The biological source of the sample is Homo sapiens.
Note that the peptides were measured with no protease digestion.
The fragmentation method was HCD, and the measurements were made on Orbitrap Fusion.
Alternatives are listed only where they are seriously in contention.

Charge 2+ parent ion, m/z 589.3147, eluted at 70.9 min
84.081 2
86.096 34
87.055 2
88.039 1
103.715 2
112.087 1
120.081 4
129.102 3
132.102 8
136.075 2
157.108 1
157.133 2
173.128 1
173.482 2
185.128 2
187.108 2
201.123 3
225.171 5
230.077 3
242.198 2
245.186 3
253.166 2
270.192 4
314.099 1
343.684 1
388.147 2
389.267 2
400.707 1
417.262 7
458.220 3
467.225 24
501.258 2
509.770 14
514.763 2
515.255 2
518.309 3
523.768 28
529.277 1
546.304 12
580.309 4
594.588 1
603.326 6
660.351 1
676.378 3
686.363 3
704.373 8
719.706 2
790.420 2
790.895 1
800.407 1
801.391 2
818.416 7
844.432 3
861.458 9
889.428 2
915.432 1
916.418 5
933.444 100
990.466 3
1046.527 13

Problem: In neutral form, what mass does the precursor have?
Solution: Multiplying (m/z − 1.00728) by 2 gives a neutral mass of 1176.615 Da.

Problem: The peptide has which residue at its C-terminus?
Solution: L/I, that is, leucine or isoleucine.

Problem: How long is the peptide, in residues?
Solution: The peptide has 10 residues.

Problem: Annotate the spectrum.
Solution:
132.102	y1 +L
245.186	y2 +I
270.192	b2 +RI
417.262	b3 +F
546.304	b4 +E
603.326	b5 +G
704.373	b6 +T
818.416	b7 +N
933.444	b8 +D
467.225	b8²⁺
1046.527	b9 +I
523.768	b9²⁺
253.166	b2-NH3
529.277	b4-NH3
686.363	b6-H2O
343.684	b6-H2O²⁺
800.407	b7-H2O
801.391	b7-NH3
400.707	b7-H2O²⁺
915.432	b8-H2O
916.418	b8-NH3
458.220	b8-H2O²⁺
514.763	b9-H2O²⁺
515.255	b9-NH3²⁺
242.198	a2
389.267	a3
518.309	a4
676.378	a6
790.420	a7
580.309	prec-H2O²⁺
230.077	internal ND
388.147	internal GTND
86.096	immonium L/I
87.055	immonium N
88.039	immonium D
112.087	immonium R-NH3
120.081	immonium F

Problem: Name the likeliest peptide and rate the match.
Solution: RIFEGTNDIL
Reliability: 0.99

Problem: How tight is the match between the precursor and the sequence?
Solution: The calculated m/z comes out at 589.3142, for an error of +0.8 ppm.

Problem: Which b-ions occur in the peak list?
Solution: b2, b3, b4, b5, b6, b7, b8 and b9.

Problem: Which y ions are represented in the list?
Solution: y1 and y2.

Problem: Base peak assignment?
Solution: The peak at m/z 933.444 comes from b8, that is, the first 8 residues (RIFEGTND), charge 1+.